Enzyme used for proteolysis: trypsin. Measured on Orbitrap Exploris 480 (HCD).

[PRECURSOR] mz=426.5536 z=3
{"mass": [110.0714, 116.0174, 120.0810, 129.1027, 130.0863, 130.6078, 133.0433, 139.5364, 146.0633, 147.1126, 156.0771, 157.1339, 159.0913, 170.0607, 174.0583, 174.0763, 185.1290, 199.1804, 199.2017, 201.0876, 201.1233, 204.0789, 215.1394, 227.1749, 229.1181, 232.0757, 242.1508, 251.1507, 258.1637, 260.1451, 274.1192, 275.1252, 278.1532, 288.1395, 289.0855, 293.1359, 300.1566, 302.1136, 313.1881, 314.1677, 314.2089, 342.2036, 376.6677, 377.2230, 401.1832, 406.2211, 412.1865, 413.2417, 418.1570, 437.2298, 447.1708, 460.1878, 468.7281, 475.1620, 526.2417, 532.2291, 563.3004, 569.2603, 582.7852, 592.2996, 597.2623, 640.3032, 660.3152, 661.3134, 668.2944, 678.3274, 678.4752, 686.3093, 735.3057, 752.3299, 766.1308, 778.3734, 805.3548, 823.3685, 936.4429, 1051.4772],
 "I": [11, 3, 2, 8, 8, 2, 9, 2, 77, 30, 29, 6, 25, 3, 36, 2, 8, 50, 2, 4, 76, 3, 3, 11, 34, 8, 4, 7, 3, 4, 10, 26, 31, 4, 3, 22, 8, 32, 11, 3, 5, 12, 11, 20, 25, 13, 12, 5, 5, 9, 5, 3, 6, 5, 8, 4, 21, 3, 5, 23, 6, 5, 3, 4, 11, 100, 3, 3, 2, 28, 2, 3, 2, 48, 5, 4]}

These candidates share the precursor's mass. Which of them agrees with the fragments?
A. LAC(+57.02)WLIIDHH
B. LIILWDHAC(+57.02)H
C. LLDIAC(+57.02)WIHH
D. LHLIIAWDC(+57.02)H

The answer is C. Matched ions (b and y): 4 for A, 5 for B, 15 for C and 3 for D.

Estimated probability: 99%
Peak identities: 156.0771 = y(1); 293.1359 = y(2); 406.2211 = y(3); 592.2996 = y(4); 752.3299 = y(5); 376.6677 = y(5) 2+; 823.3685 = y(6); 412.1865 = y(6) 2+; 936.4429 = y(7); 468.7281 = y(7) 2+; 1051.4772 = y(8); 526.2417 = y(8) 2+; 582.7852 = y(9) 2+; 227.1749 = b(2); 342.2036 = b(3); 275.1252 = y(2)-H2O; 199.1804 = a(2); 314.2089 = a(3); 300.1566 = internal DIA; 413.2417 = internal LDIA; 418.1570 = internal AC(+57.02)W; 437.2298 = internal WIH; 460.1878 = internal DIAC(+57.02); 597.2623 = internal C(+57.02)WIH; 110.0714 = Imm-H; 133.0433 = Imm-C(cam); 159.0913 = Imm-W